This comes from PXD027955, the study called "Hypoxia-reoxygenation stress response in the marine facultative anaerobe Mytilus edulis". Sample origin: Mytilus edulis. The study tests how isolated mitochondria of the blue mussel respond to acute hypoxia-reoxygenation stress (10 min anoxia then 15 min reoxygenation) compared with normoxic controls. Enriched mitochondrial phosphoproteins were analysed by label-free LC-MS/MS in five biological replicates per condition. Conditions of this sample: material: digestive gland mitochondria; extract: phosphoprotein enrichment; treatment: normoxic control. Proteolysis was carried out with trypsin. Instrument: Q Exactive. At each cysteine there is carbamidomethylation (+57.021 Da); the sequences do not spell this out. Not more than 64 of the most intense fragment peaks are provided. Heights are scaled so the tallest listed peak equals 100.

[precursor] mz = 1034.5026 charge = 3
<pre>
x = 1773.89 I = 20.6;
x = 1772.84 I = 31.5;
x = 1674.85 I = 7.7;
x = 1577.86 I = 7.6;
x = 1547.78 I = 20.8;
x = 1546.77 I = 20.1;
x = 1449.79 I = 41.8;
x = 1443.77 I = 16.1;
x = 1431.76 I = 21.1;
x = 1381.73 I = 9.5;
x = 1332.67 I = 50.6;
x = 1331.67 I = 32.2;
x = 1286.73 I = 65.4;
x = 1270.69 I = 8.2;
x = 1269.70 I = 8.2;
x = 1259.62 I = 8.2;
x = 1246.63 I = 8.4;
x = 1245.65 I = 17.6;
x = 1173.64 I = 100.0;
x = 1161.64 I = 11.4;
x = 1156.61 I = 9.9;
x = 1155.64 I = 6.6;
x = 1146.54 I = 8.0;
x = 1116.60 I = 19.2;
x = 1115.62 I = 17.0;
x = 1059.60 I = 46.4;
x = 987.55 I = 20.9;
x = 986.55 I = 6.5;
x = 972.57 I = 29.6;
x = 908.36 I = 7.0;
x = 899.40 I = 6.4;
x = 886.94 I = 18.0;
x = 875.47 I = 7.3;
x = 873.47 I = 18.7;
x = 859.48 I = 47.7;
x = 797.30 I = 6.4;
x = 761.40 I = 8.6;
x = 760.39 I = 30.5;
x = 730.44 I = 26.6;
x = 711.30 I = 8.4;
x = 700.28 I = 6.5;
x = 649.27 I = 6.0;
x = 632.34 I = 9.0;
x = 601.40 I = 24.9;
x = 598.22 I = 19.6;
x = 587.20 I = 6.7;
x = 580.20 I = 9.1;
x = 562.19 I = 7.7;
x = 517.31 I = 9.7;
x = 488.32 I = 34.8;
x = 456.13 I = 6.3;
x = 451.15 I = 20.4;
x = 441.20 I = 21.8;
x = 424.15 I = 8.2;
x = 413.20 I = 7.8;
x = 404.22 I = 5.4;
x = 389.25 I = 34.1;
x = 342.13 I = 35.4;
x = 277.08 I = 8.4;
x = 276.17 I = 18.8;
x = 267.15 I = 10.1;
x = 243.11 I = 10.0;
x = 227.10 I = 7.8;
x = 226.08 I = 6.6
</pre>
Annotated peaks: 276.17 = y2, 389.25 = y3, 488.32 = y4, 601.40 = y5, 730.44 = y6, 859.48 = y7, 972.57 = y8, 1059.60 = y9, 1173.64 = y10, 1286.73 = y11, 1449.79 = y12, 1577.86 = y13, 451.15 = b4, 598.22 = b5, 711.30 = b6, 1155.64 = y10-H2O, 1156.61 = y10-NH3, 1269.70 = y11-NH3, 1674.85 = y14-NH3, 580.20 = b5-H2O, 243.11 = internal NQ, 277.08 = internal M(+15.99)E, 424.15 = internal M(+15.99)EF
Best hit: SSM(+15.99)EFINQNDDLNQYLNSLEEIVITR (highly likely)
Calculated mass: 3100.4659 Da
Explained intensity: 50%
Bonds covered: 15 of 25
Neutral mass: 3100.486 Da
Order not shown by the fragments: S1-E4, N7-N13, T25-R26